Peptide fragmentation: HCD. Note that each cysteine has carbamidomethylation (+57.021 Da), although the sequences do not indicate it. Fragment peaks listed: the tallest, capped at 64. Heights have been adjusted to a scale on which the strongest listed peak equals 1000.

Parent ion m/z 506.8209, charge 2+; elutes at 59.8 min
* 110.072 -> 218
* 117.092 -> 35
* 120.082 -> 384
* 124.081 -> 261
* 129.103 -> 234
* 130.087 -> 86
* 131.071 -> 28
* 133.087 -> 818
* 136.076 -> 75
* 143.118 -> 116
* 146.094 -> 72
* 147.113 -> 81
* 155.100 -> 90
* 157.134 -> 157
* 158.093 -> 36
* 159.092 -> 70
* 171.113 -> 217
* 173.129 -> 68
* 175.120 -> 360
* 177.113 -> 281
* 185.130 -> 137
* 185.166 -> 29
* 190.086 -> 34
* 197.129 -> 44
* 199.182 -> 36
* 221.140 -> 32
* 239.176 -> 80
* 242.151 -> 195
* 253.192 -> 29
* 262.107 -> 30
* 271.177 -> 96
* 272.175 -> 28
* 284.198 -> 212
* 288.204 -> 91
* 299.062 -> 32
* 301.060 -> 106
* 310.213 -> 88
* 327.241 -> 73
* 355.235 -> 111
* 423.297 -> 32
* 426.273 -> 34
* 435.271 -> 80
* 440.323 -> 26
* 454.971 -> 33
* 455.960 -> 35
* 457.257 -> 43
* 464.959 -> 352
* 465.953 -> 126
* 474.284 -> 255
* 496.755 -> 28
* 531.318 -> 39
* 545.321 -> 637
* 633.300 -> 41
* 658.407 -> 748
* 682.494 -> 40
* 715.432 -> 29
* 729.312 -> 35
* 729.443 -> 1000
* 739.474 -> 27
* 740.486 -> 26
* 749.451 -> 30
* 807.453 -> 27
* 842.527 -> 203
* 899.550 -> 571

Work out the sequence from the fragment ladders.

In neutral form, the 2+ precursor at m/z 506.8209 has a mass of 1011.627 Da.

y series, C-terminal residue first, counted from water plus a proton (19.018):
y1 175.120: +156.102 = R
y2 288.204: +113.084 = L/I
y3 474.284: +186.080 = W
y4 545.321: +71.037 = A
y5 658.407: +113.086 = L/I
y6 729.443: +71.036 = A
y7 842.527: +113.084 = L/I
y8 899.550: +57.023 = G
Between the last y ion and the whole peptide (MH+): 113.08 = L/I

b series (read from the N-terminus; start 1.007, a proton):
b2 171.113: +170.106 = a gap, perhaps A + V, or G + L/I
b3 284.198: +113.085 = L/I
b4 355.235: +71.037 = A

LGLALAWLR, calculated mass 1011.623 Da, is the peptide that was matched. Telling L from I takes more than these masses.

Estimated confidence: near certain, 99%
What each peak is:
143.12  a2
157.13  LA-CO internal
158.09  y1-NH3
159.09  W immonium
171.11  b2
175.12  y1
185.13  LA internal
242.15  GLA internal
271.18  y2-NH3
284.20  b3
288.20  y2
327.24  a4
355.24  b4
457.26  y3-NH3
474.28  y3
545.32  y4
658.41  y5
729.44  y6
842.53  y7
899.55  y8